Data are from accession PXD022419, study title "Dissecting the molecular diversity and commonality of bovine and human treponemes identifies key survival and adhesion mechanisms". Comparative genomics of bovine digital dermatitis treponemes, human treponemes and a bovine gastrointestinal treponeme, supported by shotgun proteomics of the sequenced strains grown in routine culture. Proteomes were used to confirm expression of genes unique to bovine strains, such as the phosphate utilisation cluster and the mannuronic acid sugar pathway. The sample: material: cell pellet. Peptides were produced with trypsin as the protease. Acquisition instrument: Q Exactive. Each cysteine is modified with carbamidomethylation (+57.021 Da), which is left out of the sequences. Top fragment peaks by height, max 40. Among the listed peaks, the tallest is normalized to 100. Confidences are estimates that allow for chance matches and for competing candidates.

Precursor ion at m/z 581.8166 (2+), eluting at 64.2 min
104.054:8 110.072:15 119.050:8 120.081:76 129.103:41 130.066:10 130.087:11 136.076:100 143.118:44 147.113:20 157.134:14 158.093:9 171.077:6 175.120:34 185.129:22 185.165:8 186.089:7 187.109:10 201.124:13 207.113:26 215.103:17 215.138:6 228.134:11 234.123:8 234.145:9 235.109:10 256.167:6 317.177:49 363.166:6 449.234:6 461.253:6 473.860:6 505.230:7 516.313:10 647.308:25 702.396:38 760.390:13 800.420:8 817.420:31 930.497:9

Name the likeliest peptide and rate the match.
1. IAAFIGESQAR (confidence 99%)

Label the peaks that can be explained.
120.081	immonium F
157.134	a2
158.093	y1-17
175.120	y1
185.129	b2
256.167	b3
461.253	y4
516.313	b5
647.308	y6
702.396	b7
760.390	y7

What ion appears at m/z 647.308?
The identity of the m/z 647.308 peak is y6: the last 6 residues (GESQAR), charge 1+.

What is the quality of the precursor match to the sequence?
The m/z should be 581.8144 in theory, so the error is +3.8 ppm.

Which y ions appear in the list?
y1, y4, y6 and y7.

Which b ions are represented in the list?
b2, b3, b5 and b7.